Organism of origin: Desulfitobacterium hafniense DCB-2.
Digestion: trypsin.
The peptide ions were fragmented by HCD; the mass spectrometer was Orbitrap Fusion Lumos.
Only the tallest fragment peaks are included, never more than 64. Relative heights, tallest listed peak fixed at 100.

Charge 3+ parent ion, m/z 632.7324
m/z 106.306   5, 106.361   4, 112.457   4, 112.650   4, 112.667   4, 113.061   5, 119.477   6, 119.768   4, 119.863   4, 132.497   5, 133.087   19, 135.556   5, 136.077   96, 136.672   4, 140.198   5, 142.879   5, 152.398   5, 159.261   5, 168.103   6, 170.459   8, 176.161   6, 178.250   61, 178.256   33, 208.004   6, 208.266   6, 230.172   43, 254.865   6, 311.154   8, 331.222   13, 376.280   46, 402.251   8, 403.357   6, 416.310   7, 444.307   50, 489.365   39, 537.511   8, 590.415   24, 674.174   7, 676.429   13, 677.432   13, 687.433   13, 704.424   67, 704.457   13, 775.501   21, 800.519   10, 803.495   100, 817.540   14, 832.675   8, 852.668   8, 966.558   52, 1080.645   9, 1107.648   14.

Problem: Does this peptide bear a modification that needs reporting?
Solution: Yes: a TMT 6/10/11-plex tag on the N-terminus and a TMT 6/10/11-plex tag on K12.

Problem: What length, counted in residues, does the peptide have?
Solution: Residues: 12.

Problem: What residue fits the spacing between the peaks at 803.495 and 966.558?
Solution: A difference of 163.063 is observed; it matches tyrosine (Y), residue mass 163.063.

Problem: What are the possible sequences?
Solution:
  [TMT6plex]-TLPYVYLLNTLK[TMT6plex], almost certain

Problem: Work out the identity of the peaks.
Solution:
ion	m/z
b5	803.495
Y immonium	136.077
b4	704.424
b6	966.558
b2	444.307
y1	376.280
intact tag	230.172
y2	489.365
y3	590.415
a5	775.501
y5	817.540
y4	704.457
b1	331.222
a4	676.429
y4-NH3	687.433
y5-NH3	800.519
a2	416.310

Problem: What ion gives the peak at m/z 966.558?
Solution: m/z 966.558 is identified as b6, representing the first 6 residues (TLPYVY), charge 1+.

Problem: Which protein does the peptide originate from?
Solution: Geranylgeranyl pyrophosphate synthase-like protein (Dhaf_0098, B8FY62), residues 229 to 240.

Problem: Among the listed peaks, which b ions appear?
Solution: b1, b2, b4, b5 and b6.

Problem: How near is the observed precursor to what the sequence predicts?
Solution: Computed m/z 632.7252, giving +11.4 ppm error.